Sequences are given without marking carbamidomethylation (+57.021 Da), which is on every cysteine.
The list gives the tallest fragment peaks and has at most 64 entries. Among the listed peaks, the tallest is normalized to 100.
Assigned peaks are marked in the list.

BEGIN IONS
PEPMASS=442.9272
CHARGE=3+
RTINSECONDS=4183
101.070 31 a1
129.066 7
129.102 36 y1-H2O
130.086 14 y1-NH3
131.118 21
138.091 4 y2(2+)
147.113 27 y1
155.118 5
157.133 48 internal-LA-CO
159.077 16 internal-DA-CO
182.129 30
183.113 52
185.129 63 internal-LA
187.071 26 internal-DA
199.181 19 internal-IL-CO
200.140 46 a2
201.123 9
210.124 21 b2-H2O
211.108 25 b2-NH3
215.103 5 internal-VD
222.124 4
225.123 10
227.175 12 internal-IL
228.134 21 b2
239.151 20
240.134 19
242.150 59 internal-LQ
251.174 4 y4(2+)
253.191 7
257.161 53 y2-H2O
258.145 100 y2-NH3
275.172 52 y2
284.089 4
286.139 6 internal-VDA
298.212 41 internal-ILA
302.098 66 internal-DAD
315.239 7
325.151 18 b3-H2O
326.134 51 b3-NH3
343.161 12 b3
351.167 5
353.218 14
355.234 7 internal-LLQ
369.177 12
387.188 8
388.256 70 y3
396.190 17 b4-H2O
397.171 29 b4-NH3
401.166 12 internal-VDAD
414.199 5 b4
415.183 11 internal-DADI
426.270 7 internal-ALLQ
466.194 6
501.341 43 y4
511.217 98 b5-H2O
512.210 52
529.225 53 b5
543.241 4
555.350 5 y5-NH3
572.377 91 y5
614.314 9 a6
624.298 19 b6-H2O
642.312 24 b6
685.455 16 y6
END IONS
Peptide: QVDADILALLQK
Match confidence: 0.99
Alternative assignments: none found
Modified residues: none
Chemical formula: C59H103N15O19
Calculated mass: 1325.7555 Da
Intensity explained: 82%
Bonds covered: 10 of 11
From protein: Glucose-6-phosphate isomerase (pgi, A0A0B7H033)
Position in protein: 54-65
Precursor neutral mass: 1325.760 Da
Order taken from the database: Q1-V2

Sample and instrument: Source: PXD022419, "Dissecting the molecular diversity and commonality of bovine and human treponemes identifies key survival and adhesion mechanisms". The proteins were cleaved with trypsin. For these measurements the instrument was Q Exactive.